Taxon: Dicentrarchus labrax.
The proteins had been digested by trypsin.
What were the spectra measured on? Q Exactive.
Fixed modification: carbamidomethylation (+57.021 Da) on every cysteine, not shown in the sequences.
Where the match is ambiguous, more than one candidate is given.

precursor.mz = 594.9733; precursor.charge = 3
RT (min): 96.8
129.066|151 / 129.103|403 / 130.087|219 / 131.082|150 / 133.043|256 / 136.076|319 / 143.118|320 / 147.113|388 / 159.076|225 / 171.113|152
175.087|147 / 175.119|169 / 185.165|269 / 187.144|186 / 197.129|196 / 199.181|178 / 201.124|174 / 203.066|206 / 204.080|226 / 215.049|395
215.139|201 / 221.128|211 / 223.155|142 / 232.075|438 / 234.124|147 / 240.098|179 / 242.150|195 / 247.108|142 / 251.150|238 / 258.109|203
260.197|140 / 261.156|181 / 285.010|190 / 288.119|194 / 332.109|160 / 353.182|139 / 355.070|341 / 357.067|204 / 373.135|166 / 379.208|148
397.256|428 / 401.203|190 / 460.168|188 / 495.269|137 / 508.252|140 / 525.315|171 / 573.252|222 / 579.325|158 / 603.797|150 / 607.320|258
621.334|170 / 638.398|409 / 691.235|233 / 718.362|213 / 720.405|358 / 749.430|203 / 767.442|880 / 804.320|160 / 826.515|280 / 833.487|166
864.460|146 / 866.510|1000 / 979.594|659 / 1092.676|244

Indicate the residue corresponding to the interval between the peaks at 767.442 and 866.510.
The peaks are 99.068 apart, matching valine (V) with residue mass 99.068.

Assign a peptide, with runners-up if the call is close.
{"ACSDEQLLVELQHIK": "99%"}

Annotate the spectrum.
129.10: y1-H2O, 130.09: y1-NH3, 133.04: imm(C(cam)), 147.11: y1, 204.08: a2, 232.08: b2, 260.20: y2, 332.11: internal-SDE, 373.14: internal-DEQ, 379.21: internal-LQH, 397.26: y3, 460.17: internal-SDEQ, 508.25: internal-ELQH, 525.32: y4, 638.40: y5, 691.24: b6, 749.43: y6-H2O, 767.44: y6, 804.32: b7, 866.51: y7, 979.59: y8, 1092.68: y9